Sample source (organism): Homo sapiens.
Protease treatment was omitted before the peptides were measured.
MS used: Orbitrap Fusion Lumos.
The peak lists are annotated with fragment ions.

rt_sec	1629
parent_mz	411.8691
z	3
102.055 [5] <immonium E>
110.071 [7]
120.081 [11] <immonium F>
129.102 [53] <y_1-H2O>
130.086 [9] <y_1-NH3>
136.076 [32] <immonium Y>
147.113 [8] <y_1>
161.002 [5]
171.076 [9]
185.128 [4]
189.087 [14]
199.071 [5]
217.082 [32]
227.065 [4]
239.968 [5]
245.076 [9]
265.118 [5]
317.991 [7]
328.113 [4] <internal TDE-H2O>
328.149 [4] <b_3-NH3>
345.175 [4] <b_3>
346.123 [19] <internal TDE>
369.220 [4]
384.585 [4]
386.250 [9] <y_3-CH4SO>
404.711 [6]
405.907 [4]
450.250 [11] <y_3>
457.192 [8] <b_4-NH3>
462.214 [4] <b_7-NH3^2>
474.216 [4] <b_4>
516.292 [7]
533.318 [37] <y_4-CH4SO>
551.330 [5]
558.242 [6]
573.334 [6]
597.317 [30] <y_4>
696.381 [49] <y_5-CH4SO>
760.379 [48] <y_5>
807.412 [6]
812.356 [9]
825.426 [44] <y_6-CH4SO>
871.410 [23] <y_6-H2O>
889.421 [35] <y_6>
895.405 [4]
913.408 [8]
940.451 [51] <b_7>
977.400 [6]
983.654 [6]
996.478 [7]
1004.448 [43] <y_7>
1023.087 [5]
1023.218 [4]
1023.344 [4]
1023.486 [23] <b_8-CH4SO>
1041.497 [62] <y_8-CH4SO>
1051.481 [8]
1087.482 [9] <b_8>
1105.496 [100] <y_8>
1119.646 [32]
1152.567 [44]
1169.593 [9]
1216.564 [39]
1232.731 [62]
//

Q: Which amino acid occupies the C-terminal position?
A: The residue is lysine (K).

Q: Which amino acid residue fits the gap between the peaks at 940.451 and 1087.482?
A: Observed 147.031, residue mass 147.035, matched to methionine (M) with oxidation.

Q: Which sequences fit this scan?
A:
- KTDEYFRM(ox)K 0.99

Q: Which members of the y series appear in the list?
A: y1, y3, y4, y5, y6, y7 and y8.

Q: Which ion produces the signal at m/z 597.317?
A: What appears at m/z 597.317 is y_4, namely the last 4 residues (FRMK), charge 1+.

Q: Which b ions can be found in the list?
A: b3, b4, b7 and b8.

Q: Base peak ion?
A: Ion: y_8. m/z: 1105.496. Corresponds to the last 8 residues (TDEYFRMK), charge 1+.